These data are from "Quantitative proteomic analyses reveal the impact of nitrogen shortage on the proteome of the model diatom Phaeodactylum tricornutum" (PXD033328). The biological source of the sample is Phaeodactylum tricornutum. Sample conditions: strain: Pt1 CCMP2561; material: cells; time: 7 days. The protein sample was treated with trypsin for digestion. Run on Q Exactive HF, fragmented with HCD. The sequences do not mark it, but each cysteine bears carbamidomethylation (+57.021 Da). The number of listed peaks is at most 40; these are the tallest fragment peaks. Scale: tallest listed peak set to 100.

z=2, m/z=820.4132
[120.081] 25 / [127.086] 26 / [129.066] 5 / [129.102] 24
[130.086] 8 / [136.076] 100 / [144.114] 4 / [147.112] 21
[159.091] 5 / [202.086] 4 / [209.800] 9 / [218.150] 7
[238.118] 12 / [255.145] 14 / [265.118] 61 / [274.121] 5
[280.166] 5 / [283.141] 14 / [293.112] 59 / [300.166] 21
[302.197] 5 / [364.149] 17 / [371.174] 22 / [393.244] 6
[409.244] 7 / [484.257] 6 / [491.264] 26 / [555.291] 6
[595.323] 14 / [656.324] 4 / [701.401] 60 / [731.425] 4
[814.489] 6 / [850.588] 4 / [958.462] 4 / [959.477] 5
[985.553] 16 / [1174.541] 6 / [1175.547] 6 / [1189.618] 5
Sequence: YEASGFGNLPICIAK
How sure: very high, 99%
Molecular formula: C74H114N18O22S | Backbone bonds with an ion: 9 of 14 | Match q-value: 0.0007 | From protein: formate--tetrahydrofolate ligase (FTHFS, B7G9X0) | Neutral mass: 1638.812 Da | Order not shown by the fragments: Y1-E2, G5-F6, G7-N8, P10-I11, C12-I13
Marked peaks:
120.081 → F immonium
129.102 → y1-H2O
130.086 → y1-NH3
136.076 → Y immonium
147.112 → y1
218.150 → y2
265.118 → a2
274.121 → IC internal
293.112 → b2
364.149 → b3
371.174 → PIC internal
484.257 → LPIC internal
491.264 → y4
555.291 → PICIA internal
595.323 → y11++
701.401 → y6
814.489 → y7
985.553 → y9